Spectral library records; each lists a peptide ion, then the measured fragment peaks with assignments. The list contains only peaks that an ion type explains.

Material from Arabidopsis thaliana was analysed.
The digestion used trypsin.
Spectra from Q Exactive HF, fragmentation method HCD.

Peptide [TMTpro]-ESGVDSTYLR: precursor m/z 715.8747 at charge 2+
mass_to_charge = 112.087; abundance = 54; label = immonium R-NH3
mass_to_charge = 136.076; abundance = 300; label = immonium Y
mass_to_charge = 158.092; abundance = 79; label = y1-NH3
mass_to_charge = 175.119; abundance = 576; label = y1
mass_to_charge = 271.176; abundance = 116; label = y2-NH3
mass_to_charge = 288.203; abundance = 45; label = y2
mass_to_charge = 305.214; abundance = 143; label = whole tag
mass_to_charge = 359.157; abundance = 48; label = int. SGVD
mass_to_charge = 406.262; abundance = 54; label = a1
mass_to_charge = 434.255; abundance = 155; label = b1
mass_to_charge = 451.268; abundance = 42; label = y3
mass_to_charge = 521.289; abundance = 36; label = b2
mass_to_charge = 552.313; abundance = 45; label = y4
mass_to_charge = 578.310; abundance = 101; label = b3
mass_to_charge = 621.335; abundance = 39; label = y5-H2O
mass_to_charge = 639.346; abundance = 1000; label = y5
mass_to_charge = 677.378; abundance = 89; label = b4
mass_to_charge = 706.870; abundance = 46; label = parent-H2O²⁺
mass_to_charge = 737.346; abundance = 37; label = y6-NH3
mass_to_charge = 754.373; abundance = 51; label = y6
mass_to_charge = 792.406; abundance = 238; label = b5
mass_to_charge = 861.427; abundance = 36; label = b6-H2O
mass_to_charge = 879.439; abundance = 64; label = b6
mass_to_charge = 910.460; abundance = 53; label = y8
mass_to_charge = 962.471; abundance = 136; label = b7-H2O
mass_to_charge = 980.485; abundance = 116; label = b7
mass_to_charge = 997.494; abundance = 254; label = y9
mass_to_charge = 1143.546; abundance = 47; label = b8
Est. probability: 0.99

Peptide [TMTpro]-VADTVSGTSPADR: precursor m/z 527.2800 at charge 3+
mass_to_charge = 145.061; abundance = 73; label = int. SG
mass_to_charge = 158.092; abundance = 100; label = y1-NH3
mass_to_charge = 175.119; abundance = 735; label = y1
mass_to_charge = 185.092; abundance = 115; label = int. SP
mass_to_charge = 229.622; abundance = 173; label = y4²⁺
mass_to_charge = 284.124; abundance = 106; label = int. PAD
mass_to_charge = 305.214; abundance = 300; label = whole tag
mass_to_charge = 361.183; abundance = 72; label = y3
mass_to_charge = 376.288; abundance = 142; label = a1
mass_to_charge = 404.283; abundance = 566; label = b1
mass_to_charge = 441.209; abundance = 251; label = y4-NH3
mass_to_charge = 458.235; abundance = 571; label = y4
mass_to_charge = 475.320; abundance = 344; label = b2
mass_to_charge = 545.268; abundance = 273; label = y5
mass_to_charge = 562.352; abundance = 90; label = a3
mass_to_charge = 590.347; abundance = 1000; label = b3
mass_to_charge = 646.315; abundance = 143; label = y6
mass_to_charge = 663.403; abundance = 106; label = a4
mass_to_charge = 673.383; abundance = 503; label = b4-H2O
mass_to_charge = 685.326; abundance = 94; label = y7-H2O
mass_to_charge = 691.395; abundance = 920; label = b4
mass_to_charge = 703.337; abundance = 382; label = y7
mass_to_charge = 772.358; abundance = 302; label = y8-H2O
mass_to_charge = 790.369; abundance = 819; label = y8
Est. probability: 0.99

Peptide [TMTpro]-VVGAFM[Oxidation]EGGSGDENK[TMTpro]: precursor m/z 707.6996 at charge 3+
mass_to_charge = 102.056; abundance = 73; label = immonium E
mass_to_charge = 120.081; abundance = 734; label = immonium F
mass_to_charge = 145.061; abundance = 75; label = int. GS
mass_to_charge = 184.072; abundance = 42; label = int. GGS-H2O
mass_to_charge = 202.083; abundance = 51; label = int. GGS
mass_to_charge = 217.082; abundance = 39; label = int. DE-CO
mass_to_charge = 245.077; abundance = 91; label = int. DE
mass_to_charge = 259.075; abundance = 65; label = int. M[Oxidation]E-H2O
mass_to_charge = 260.089; abundance = 57; label = int. SGD
mass_to_charge = 277.086; abundance = 139; label = int. M[Oxidation]E
mass_to_charge = 295.109; abundance = 44; label = int. FM[Oxidation]
mass_to_charge = 305.214; abundance = 343; label = whole tag
mass_to_charge = 334.107; abundance = 47; label = int. M[Oxidation]EG
mass_to_charge = 376.288; abundance = 159; label = a1
mass_to_charge = 404.283; abundance = 511; label = b1
mass_to_charge = 451.320; abundance = 522; label = y1
mass_to_charge = 503.352; abundance = 245; label = b2
mass_to_charge = 548.336; abundance = 54; label = y2-NH3
mass_to_charge = 560.373; abundance = 363; label = b3
mass_to_charge = 565.364; abundance = 338; label = y2
mass_to_charge = 603.416; abundance = 142; label = a4
mass_to_charge = 631.410; abundance = 1000; label = b4
mass_to_charge = 676.396; abundance = 81; label = y3-H2O
mass_to_charge = 694.406; abundance = 165; label = y3
mass_to_charge = 750.483; abundance = 137; label = a5
mass_to_charge = 778.479; abundance = 586; label = b5
mass_to_charge = 809.433; abundance = 72; label = y4
mass_to_charge = 861.517; abundance = 54; label = b6-CH4SO
mass_to_charge = 866.455; abundance = 123; label = y5
mass_to_charge = 925.515; abundance = 66; label = b6
mass_to_charge = 953.486; abundance = 40; label = y6
mass_to_charge = 1010.507; abundance = 45; label = y7
mass_to_charge = 1067.529; abundance = 48; label = y8
Est. probability: 0.99

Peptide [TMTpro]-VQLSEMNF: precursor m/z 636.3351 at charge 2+
mass_to_charge = 101.071; abundance = 87; label = immonium Q
mass_to_charge = 102.055; abundance = 217; label = immonium E
mass_to_charge = 104.053; abundance = 508; label = immonium M
mass_to_charge = 120.081; abundance = 593; label = immonium F
mass_to_charge = 166.086; abundance = 148; label = y1
mass_to_charge = 183.113; abundance = 63; label = int. LS-H2O
mass_to_charge = 189.087; abundance = 55; label = int. SE-CO
mass_to_charge = 199.071; abundance = 141; label = int. SE-H2O
mass_to_charge = 201.123; abundance = 28; label = int. LS
mass_to_charge = 217.081; abundance = 136; label = int. SE
mass_to_charge = 246.090; abundance = 104; label = int. MN
mass_to_charge = 262.118; abundance = 28; label = y2-H2O
mass_to_charge = 263.102; abundance = 180; label = y2-NH3
mass_to_charge = 280.129; abundance = 107; label = y2
mass_to_charge = 305.214; abundance = 182; label = whole tag
mass_to_charge = 376.287; abundance = 220; label = a1
mass_to_charge = 394.142; abundance = 27; label = y3-NH3
mass_to_charge = 404.282; abundance = 947; label = b1
mass_to_charge = 504.346; abundance = 61; label = a2
mass_to_charge = 532.341; abundance = 1000; label = b2
mass_to_charge = 617.429; abundance = 94; label = a3
mass_to_charge = 645.424; abundance = 377; label = b3
mass_to_charge = 704.462; abundance = 39; label = a4
mass_to_charge = 714.445; abundance = 237; label = b4-H2O
mass_to_charge = 732.456; abundance = 254; label = b4
mass_to_charge = 833.504; abundance = 103; label = a5
mass_to_charge = 843.487; abundance = 119; label = b5-H2O
mass_to_charge = 861.498; abundance = 341; label = b5
mass_to_charge = 992.537; abundance = 27; label = b6
Est. probability: 0.99

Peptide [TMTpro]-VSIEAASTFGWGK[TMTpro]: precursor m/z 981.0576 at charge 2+
mass_to_charge = 120.081; abundance = 129; label = immonium F
mass_to_charge = 159.091; abundance = 127; label = immonium W
mass_to_charge = 305.214; abundance = 619; label = whole tag
mass_to_charge = 376.287; abundance = 452; label = a1
mass_to_charge = 404.282; abundance = 1000; label = b1
mass_to_charge = 451.320; abundance = 722; label = y1
mass_to_charge = 491.314; abundance = 588; label = b2
mass_to_charge = 508.341; abundance = 826; label = y2
mass_to_charge = 586.384; abundance = 167; label = b3-H2O
mass_to_charge = 604.396; abundance = 319; label = b3
mass_to_charge = 694.420; abundance = 374; label = y3
mass_to_charge = 733.439; abundance = 551; label = b4
mass_to_charge = 751.441; abundance = 683; label = y4
mass_to_charge = 804.477; abundance = 535; label = b5
mass_to_charge = 875.524; abundance = 439; label = b6
mass_to_charge = 898.519; abundance = 176; label = y5
mass_to_charge = 999.571; abundance = 163; label = y6
mass_to_charge = 1045.598; abundance = 236; label = b8-H2O
mass_to_charge = 1267.701; abundance = 122; label = b10
Est. probability: 0.99

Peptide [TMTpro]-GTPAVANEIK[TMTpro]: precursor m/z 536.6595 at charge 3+
mass_to_charge = 102.056; abundance = 56; label = immonium E
mass_to_charge = 143.118; abundance = 39; label = int. AV-CO
mass_to_charge = 158.092; abundance = 25; label = int. AN-CO
mass_to_charge = 169.098; abundance = 27; label = int. PA
mass_to_charge = 171.113; abundance = 29; label = int. AV
mass_to_charge = 186.088; abundance = 100; label = int. AN
mass_to_charge = 216.098; abundance = 48; label = int. NE-CO
mass_to_charge = 226.083; abundance = 73; label = int. NE-H2O
mass_to_charge = 244.093; abundance = 76; label = int. NE
mass_to_charge = 305.214; abundance = 127; label = whole tag
mass_to_charge = 315.130; abundance = 44; label = int. ANE
mass_to_charge = 362.236; abundance = 62; label = b1
mass_to_charge = 435.289; abundance = 48; label = a2
mass_to_charge = 445.273; abundance = 79; label = b2-H2O
mass_to_charge = 451.320; abundance = 815; label = y1
mass_to_charge = 463.284; abundance = 409; label = b2
mass_to_charge = 564.405; abundance = 281; label = y2
mass_to_charge = 603.379; abundance = 151; label = a4
mass_to_charge = 613.364; abundance = 20; label = b4-H2O
mass_to_charge = 631.374; abundance = 1000; label = b4
mass_to_charge = 675.436; abundance = 27; label = y3-H2O
mass_to_charge = 693.448; abundance = 50; label = y3
mass_to_charge = 702.448; abundance = 68; label = a5
mass_to_charge = 730.442; abundance = 240; label = b5
mass_to_charge = 801.480; abundance = 91; label = b6
mass_to_charge = 807.491; abundance = 45; label = y4
mass_to_charge = 915.518; abundance = 21; label = b7
Est. probability: 0.99